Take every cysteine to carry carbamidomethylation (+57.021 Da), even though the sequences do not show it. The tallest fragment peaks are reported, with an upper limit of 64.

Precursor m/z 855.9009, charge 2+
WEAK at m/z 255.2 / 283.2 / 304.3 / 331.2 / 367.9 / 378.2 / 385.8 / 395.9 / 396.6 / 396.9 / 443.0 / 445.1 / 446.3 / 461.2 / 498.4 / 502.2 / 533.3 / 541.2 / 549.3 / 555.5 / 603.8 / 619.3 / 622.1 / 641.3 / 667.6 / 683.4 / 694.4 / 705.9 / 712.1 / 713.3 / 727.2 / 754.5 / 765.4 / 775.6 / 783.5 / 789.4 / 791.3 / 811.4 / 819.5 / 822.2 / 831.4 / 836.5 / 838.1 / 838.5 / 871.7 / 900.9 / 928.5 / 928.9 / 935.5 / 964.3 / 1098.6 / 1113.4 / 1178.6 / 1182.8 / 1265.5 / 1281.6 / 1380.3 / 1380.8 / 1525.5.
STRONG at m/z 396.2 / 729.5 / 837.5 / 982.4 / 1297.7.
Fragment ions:
331.2 → y3 +PSK
446.3 → y4 +D
533.3 → y5 +S
729.5 → y7 +PV
928.5 → y9 +AQ
1113.4 → y12 +GGA
1297.7 → y14 +PS
783.5 → b12
982.4 → b14 +AQ
1178.6 → b16 +PV
1265.5 → b17 +S
1380.8 → b18 +D
396.2 → b7-18
694.4 → b11-18
765.4 → b12-18
836.5 → b13-18
Top candidate: GGGGGGAPSGGAAQPVSDPSK
Conf.: fairly high
Modifications: none; Theoretical neutral mass: 1709.7969 Da; Precursor error: -5.6 ppm; Explained intensity: 44%; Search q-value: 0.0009; Species: Prymnesium parvum

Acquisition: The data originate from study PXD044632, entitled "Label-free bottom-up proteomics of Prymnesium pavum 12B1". The sample material stems from Prymnesium parvum. Experimental condition: strain: 12B1; material: lyophilized cell pellet; extract: tryptic peptides (urea/SDS lysate). The peptides come from proteins digested with trypsin. The instrument was Orbitrap Fusion, and the fragmentation method was CID. The fragment scans are low resolution (about ±0.5 m/z).